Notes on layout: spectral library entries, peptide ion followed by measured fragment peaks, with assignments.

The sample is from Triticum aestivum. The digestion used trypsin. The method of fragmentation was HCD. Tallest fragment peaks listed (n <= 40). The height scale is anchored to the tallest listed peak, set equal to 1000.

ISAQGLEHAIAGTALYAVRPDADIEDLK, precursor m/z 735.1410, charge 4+
110.0716 | 461 (imm(H))
120.0809 | 647
129.1026 | 889 (y1-H2O+)
130.0868 | 432 (y1-NH3+)
136.0759 | 530 (imm(Y))
143.1188 | 205
147.1133 | 990 (y1+)
173.1289 | 715 (a2+)
183.1136 | 345 (b2-H2O+)
201.1240 | 722 (b2+)
254.1495 | 261 (b3-H2O+)
260.1976 | 1000 (y2+)
375.2267 | 247 (y3+)
508.2537 | 179 (y9++)
617.3499 | 268 (y5+)
636.3137 | 188
671.3575 | 264 (y12++)
707.3479 | 239
752.8864 | 298 (y13++)
794.3773 | 270
803.4192 | 189 (y7+)
809.4341 | 276 (y14++)
884.4626 | 352
907.4742 | 335 (b9+)
913.1433 | 370 (y26+++)
923.9829 | 423 (y17++)
924.9994 | 212
942.1539 | 481 (y27+++)
942.4937 | 957 (y27+++ iso1)
943.1693 | 255
959.5010 | 614 (y18++)
1015.5024 | 218 (y9+)
1016.0429 | 494 (y19++)
1051.5708 | 433 (y20++)
1052.5415 | 211
1082.5255 | 177
1120.1079 | 215 (y21++)
1120.5948 | 333
1283.1783 | 198
1283.6284 | 346
P(correct): 0.99

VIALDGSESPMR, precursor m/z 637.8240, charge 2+
110.0715 | 191
120.0811 | 248
129.1025 | 339
130.0866 | 128
131.0818 | 184
136.0760 | 179
147.1132 | 239
157.1340 | 229
159.0769 | 157
173.0922 | 46
173.1281 | 47
175.1196 | 191 (y1+)
185.1320 | 177
185.1652 | 1000 (a2+)
197.1281 | 45
200.1397 | 70
201.1248 | 60
213.1603 | 685 (b2+)
215.1394 | 60
216.0985 | 91
246.1824 | 86
284.1979 | 314 (b3+)
359.2667 | 72
386.1868 | 96 (y3-NH3+)
403.2148 | 78 (y3+)
490.2460 | 198 (y4+)
545.3674 | 83
619.2901 | 79 (y5+)
620.3058 | 47
658.4510 | 64
706.3235 | 65 (y6+)
763.3421 | 504 (y7+)
765.3351 | 66
773.4796 | 113
878.3693 | 575 (y8+)
902.5308 | 81
991.4539 | 310 (y9+)
1016.5651 | 79
1044.4752 | 47 (y10-H2O+)
1062.4906 | 767 (y10+)
P(correct): 0.99

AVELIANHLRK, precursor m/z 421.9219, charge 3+
110.0715 | 141 (imm(H))
120.0810 | 1000
129.0658 | 69
129.1024 | 351 (y1-H2O+)
130.0868 | 183 (y1-NH3+)
136.0758 | 136
143.1183 | 663 (a2+)
147.1131 | 201 (y1+)
155.0822 | 58
157.1345 | 66
171.1134 | 186 (b2+)
175.1195 | 198
177.1023 | 78
197.1297 | 69
199.1805 | 72
201.1245 | 91
215.1396 | 279
243.1343 | 159
244.1673 | 64
250.6458 | 62
274.1888 | 62
361.2105 | 65 (y6-NH3++)
369.7220 | 83 (y6++)
426.2657 | 148 (y7++)
455.2625 | 76
474.2718 | 70
500.2839 | 85
523.2657 | 136
547.3302 | 68 (y9++)
548.3188 | 58
553.3535 | 71 (y4+)
573.3390 | 76
580.2847 | 360
610.3414 | 82
630.3555 | 58
667.4017 | 140 (y5+)
721.4102 | 65 (y6-NH3+)
738.4388 | 340 (y6+)
851.5223 | 130 (y7+)
889.4250 | 68
P(correct): 0.99

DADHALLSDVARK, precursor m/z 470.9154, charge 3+
110.0714 | 439 (imm(H))
120.0809 | 466
129.1025 | 1000 (y1-H2O+)
130.0866 | 204 (y1-NH3+)
136.0759 | 546
143.1183 | 244
147.1131 | 227 (y1+)
157.1340 | 120 (AL-CO internal)
159.0766 | 264 (a2+)
175.1193 | 433
185.1296 | 94 (AL internal)
186.1244 | 188
187.0714 | 158 (b2+)
187.1087 | 110
195.0884 | 266
225.7682 | 96
237.1644 | 139 (y4++)
246.1561 | 188
253.0942 | 126 (DH internal)
298.1447 | 258
324.1326 | 121 (ADH internal)
338.1941 | 103 (y6++)
345.2245 | 155
374.2510 | 464 (y3+)
439.1548 | 228 (b4+)
460.2521 | 125
473.3205 | 504 (y4+)
482.1996 | 158 (a5+)
510.1954 | 705 (b5+)
529.3551 | 153
547.2826 | 216
588.3452 | 428 (y5+)
595.2857 | 126 (a6+)
623.2801 | 728 (b6+)
644.3792 | 377
675.3788 | 756 (y6+)
736.3615 | 117 (b7+)
745.4404 | 199
757.4596 | 325
788.4616 | 93 (y7+)
P(correct): 0.99

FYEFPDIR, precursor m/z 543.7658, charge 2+
110.0715 | 146
115.0867 | 82
120.0811 | 1000 (imm(F))
129.1026 | 262
130.0871 | 74
136.0761 | 659 (imm(Y))
141.1024 | 72
143.1184 | 67
147.1131 | 106
158.0922 | 62 (y1-NH3+)
169.0976 | 152
169.1337 | 76
175.1194 | 315 (y1+)
183.1495 | 78
185.1653 | 176
201.1246 | 85
213.1601 | 84
232.1414 | 70
283.1448 | 414 (a2+)
288.2040 | 538 (y2+)
311.1394 | 101 (b2+)
416.2280 | 117
481.7179 | 71
483.2578 | 61 (y4-NH3+)
496.5667 | 64
500.2861 | 125 (y4+)
502.2407 | 419
515.2965 | 144
523.5751 | 132
531.2485 | 118
609.3419 | 95
628.3882 | 60
647.3539 | 174 (y5+)
699.4152 | 63
722.4215 | 63
776.3967 | 276 (y6+)
801.4949 | 70
819.4796 | 177
873.3799 | 136
939.4659 | 67 (y7+)
P(correct): 0.99